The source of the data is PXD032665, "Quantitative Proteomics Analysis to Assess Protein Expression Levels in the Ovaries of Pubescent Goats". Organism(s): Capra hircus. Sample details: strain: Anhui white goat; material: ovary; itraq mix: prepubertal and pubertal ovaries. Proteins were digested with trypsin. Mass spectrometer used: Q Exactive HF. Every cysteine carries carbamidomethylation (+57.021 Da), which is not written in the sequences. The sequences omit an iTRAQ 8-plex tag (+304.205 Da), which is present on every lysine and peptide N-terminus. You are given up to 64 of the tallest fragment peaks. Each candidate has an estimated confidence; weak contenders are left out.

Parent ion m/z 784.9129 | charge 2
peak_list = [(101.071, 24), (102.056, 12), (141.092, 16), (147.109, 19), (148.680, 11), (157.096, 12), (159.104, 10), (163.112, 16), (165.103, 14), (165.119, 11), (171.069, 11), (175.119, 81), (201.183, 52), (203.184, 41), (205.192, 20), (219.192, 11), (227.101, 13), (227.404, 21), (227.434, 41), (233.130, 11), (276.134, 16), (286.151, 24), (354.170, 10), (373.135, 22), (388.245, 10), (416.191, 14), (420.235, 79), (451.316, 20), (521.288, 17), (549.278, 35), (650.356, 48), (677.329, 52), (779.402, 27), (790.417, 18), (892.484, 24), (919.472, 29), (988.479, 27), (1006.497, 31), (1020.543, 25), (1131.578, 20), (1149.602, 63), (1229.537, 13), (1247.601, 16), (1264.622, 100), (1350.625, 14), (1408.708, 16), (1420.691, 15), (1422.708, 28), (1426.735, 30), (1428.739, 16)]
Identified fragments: 101.07 is immonium Q | 102.06 is immonium E | 175.12 is y1 | 276.13 is internal FQ | 286.15 is y2-17 | 420.24 is b1 | 521.29 is a2 | 549.28 is b2 | 650.36 is y5 | 677.33 is b3 | 779.40 is y6 | 790.42 is b4 | 892.48 is y7 | 919.47 is b5 | 988.48 is b6-18 | 1006.50 is b6 | 1020.54 is y8 | 1131.58 is y9-18 | 1149.60 is y9
Proposed sequence: DEQLESLFQR (0.99)
PTMs: only the fixed ones
Chemical formula: C61[13C]7H109N18[15N]O23
Calculated mass: 1567.8149 Da
Backbone bonds with an ion: 7 of 9
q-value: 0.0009
Observed mass: 1567.811 Da
Order not fixed by the main ion series: L7-Q9